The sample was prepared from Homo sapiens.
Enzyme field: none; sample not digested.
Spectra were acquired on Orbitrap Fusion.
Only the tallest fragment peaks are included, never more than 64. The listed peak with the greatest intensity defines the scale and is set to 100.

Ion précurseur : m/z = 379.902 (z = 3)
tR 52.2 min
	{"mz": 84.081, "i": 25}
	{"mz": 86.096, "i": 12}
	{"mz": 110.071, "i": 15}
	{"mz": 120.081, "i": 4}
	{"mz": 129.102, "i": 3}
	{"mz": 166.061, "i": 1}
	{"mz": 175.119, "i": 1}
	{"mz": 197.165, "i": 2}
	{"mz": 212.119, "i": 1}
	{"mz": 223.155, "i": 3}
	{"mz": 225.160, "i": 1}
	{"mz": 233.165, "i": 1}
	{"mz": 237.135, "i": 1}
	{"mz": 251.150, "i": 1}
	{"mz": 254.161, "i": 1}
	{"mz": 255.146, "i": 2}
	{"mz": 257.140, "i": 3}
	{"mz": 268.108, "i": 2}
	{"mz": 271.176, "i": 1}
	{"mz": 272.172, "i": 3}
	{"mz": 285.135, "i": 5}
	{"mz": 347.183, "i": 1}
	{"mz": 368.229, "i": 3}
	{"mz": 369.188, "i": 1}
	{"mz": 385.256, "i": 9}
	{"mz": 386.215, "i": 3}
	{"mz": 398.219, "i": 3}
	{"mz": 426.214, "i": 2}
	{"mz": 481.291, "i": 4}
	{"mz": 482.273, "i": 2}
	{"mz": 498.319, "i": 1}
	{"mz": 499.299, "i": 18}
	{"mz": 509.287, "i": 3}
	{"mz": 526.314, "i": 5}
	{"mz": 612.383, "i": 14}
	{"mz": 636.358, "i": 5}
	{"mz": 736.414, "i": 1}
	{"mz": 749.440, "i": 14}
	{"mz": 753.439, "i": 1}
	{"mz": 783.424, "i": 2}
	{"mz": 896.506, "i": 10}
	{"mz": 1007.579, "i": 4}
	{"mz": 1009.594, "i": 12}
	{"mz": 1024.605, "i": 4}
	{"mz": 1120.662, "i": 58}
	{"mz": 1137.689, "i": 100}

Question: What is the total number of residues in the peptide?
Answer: Number of residues: 9.

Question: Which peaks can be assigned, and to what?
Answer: 84.081 immonium K-NH3, 86.096 immonium L/I, 110.071 immonium H, 120.081 immonium F, 225.160 b2-NH3, 255.146 b4-NH3²⁺, 271.176 y2-NH3, 368.229 y3-NH3, 385.256 y3, 398.219 internal-IFH, 481.291 y4-H2O, 482.273 y4-NH3, 498.319 a4, 499.299 y4, 509.287 b4-NH3, 526.314 b4, 612.383 y5, 736.414 b6-NH3, 749.440 y6, 753.439 b6, 896.506 y7, 1009.594 y8, 1137.689 parent

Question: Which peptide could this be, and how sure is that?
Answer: KIFHINPRL, 99%

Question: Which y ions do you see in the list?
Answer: y3, y4, y5, y6, y7 and y8.

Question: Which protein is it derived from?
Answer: DNA-directed RNA polymerase II subunit RPB1 (POLR2A, P24928), residues 992 to 1000.

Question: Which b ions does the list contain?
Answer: b4 and b6.